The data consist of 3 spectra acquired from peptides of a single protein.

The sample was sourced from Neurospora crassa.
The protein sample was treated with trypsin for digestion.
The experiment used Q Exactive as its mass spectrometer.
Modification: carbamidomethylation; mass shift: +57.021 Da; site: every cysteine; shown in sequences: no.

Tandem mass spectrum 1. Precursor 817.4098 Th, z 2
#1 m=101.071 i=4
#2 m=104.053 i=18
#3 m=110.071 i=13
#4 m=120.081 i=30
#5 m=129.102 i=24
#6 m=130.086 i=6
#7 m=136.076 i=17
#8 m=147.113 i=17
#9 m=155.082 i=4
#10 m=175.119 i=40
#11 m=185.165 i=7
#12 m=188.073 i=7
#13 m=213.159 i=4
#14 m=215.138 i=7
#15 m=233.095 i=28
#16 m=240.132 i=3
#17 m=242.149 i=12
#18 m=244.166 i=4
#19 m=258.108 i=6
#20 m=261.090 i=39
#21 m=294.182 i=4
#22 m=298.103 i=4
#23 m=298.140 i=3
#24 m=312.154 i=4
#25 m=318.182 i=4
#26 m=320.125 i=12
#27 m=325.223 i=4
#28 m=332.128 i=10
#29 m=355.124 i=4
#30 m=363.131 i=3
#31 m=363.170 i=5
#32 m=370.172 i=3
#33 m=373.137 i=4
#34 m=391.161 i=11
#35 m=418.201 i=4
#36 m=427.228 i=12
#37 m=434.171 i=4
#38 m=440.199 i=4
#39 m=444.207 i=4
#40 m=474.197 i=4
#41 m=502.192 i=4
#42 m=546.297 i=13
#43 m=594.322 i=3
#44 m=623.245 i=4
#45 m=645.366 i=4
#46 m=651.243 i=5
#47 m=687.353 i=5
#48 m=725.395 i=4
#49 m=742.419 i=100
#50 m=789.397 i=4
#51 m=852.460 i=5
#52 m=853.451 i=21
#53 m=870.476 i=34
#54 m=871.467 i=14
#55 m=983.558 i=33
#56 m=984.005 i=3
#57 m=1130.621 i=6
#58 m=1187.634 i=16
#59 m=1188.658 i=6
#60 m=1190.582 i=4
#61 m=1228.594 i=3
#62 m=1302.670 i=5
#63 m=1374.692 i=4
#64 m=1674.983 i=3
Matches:
1. MEADGFIQPVKQDR (0.90)
Annotation:
mz,ion
175.119,y_1
418.201,y_3
546.297,y_4
645.366,y_5
742.419,y_6
870.476,y_7
983.558,y_8
1130.621,y_9
1187.634,y_10
594.322,y_10 2+
1302.670,y_11
687.353,y_12 2+
261.090,b_2
332.128,b_3
651.243,b_6
725.395,y_6-NH3
852.460,y_7-H2O
853.451,y_7-NH3
427.228,y_7-NH3 2+
233.095,a_2
623.245,a_6
242.149,IQ internal
318.182,GFI internal
320.125,DGF internal
325.223,PVK internal
391.161,ADGF internal
101.071,Imm-Q
104.053,Imm-M
120.081,Imm-F

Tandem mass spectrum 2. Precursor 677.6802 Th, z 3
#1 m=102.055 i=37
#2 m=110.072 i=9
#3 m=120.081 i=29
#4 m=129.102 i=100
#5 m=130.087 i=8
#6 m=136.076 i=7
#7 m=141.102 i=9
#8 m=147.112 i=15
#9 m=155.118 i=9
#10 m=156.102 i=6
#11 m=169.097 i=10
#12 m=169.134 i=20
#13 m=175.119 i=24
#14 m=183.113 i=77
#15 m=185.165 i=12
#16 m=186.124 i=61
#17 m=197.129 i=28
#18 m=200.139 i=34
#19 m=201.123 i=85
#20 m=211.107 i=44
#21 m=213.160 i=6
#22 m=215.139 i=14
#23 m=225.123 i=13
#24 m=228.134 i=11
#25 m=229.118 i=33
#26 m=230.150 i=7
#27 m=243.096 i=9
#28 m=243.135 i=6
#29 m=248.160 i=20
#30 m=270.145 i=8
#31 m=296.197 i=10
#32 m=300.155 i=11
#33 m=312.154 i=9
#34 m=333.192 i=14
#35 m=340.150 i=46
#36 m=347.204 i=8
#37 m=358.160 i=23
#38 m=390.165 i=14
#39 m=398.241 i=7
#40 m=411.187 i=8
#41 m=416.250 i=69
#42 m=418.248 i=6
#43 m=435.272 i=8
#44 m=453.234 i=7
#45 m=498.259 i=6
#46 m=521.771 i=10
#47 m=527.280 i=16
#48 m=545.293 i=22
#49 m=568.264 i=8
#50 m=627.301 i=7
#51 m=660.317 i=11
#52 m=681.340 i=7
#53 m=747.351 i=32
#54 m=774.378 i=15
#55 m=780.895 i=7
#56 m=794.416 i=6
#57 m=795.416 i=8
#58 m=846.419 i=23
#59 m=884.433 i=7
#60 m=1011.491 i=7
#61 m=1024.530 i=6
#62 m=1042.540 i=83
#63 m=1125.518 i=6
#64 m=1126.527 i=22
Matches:
1. EVELDAFGKPVVSDEPATK (0.99)
Annotation:
mz,ion
147.112,y_1
248.160,y_2
416.250,y_4
545.293,y_5
660.317,y_6
747.351,y_7
846.419,y_8
1042.540,y_10
521.771,y_10 2+
780.895,y_15 2+
229.118,b_2
358.160,b_3
129.102,y_1-H2O
130.087,y_1-NH3
230.150,y_2-H2O
398.241,y_4-H2O
527.280,y_5-H2O
1024.530,y_10-H2O
211.107,b_2-H2O
340.150,b_3-H2O
453.234,b_4-H2O
568.264,b_5-H2O
102.055,a_1
201.123,a_2
141.102,PA-CO internal
169.097,PA internal
169.134,PV-CO internal
186.124,GK internal
197.129,PV internal
215.139,EL-CO internal
225.123,EL-H2O internal
243.135,EL internal
270.145,PAT internal
296.197,PVV internal
300.155,LDA internal
333.192,FGK internal
627.301,PVVSDE internal
120.081,Imm-F

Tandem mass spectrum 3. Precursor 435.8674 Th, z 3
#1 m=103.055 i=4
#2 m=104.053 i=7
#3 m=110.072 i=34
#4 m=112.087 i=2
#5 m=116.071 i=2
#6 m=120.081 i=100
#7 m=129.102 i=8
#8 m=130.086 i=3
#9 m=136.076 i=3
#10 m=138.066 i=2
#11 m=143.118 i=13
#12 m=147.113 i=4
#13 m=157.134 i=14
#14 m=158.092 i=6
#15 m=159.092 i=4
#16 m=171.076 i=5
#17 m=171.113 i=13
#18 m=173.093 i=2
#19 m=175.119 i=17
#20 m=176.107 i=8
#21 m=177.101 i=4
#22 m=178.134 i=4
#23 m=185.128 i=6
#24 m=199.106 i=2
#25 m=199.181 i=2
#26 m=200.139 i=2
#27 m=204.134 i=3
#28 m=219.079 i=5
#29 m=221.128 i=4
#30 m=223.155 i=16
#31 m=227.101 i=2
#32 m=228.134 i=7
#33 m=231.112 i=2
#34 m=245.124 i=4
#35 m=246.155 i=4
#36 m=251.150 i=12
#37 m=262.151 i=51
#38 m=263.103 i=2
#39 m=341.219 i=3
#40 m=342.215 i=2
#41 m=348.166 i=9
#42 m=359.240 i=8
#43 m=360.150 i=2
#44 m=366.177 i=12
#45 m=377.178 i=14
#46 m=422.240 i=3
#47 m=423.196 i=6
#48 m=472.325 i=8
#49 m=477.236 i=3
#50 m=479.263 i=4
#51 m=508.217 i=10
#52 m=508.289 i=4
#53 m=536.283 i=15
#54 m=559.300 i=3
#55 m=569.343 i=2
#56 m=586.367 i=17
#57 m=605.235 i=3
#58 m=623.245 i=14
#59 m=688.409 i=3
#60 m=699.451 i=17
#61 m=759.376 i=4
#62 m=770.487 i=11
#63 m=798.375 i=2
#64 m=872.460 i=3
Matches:
1. HIDLGFDMDSR (0.99)
Annotation:
mz,ion
175.119,y_1
262.151,y_2
377.178,y_3
508.217,y_4
623.245,y_5
251.150,b_2
366.177,b_3
479.263,b_4
536.283,b_5
798.375,b_7
158.092,y_1-NH3
245.124,y_2-NH3
360.150,y_3-NH3
605.235,y_5-H2O
348.166,b_3-H2O
223.155,a_2
508.289,a_5
143.118,LG-CO internal
171.113,LG internal
263.103,FD internal
104.053,Imm-M
110.072,Imm-H
112.087,Imm-R-NH3
120.081,Imm-F

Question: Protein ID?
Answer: ATP-binding cassette sub-family F member 2 (NCU08920, Q1K670).

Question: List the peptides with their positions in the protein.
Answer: EVELDAFGKPVVSDEPATK (26-44), MEADGFIQPVKQDR (362-375), HIDLGFDMDSR (412-422).

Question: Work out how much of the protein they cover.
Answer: 44 of the 613 residues, or 7%.